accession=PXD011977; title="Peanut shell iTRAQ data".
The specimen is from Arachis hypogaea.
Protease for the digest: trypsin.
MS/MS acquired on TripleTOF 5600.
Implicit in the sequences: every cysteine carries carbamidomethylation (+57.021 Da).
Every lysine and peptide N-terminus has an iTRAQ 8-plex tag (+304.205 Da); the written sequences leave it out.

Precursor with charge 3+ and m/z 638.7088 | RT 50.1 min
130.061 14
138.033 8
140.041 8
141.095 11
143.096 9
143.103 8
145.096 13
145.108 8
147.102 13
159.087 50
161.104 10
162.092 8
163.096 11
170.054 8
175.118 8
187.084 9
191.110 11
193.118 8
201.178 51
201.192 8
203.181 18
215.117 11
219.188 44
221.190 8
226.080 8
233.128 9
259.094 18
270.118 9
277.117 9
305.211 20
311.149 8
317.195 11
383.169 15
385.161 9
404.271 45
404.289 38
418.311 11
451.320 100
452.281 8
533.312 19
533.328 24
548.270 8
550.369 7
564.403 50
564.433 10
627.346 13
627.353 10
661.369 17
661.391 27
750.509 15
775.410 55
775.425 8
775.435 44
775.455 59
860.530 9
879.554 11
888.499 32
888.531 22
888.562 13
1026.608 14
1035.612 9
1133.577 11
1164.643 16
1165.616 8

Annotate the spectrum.
y1 451.32, y2 564.40, y5 1026.61, y7++ 627.35, b1 404.29, b2 533.33, b3 661.39, b4 775.43, b5 888.50, b7 1164.64

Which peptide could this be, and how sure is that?
VEQNLFEWLK
Probability: 0.99

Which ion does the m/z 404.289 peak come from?
That peak, m/z 404.289, is b1: the first residue (V), charge 1+.

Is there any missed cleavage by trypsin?
Missed cleavages: none.

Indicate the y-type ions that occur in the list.
y1, y2, y5 and y7.

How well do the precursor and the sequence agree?
The error is +9.1 ppm relative to the theoretical m/z of 638.7030.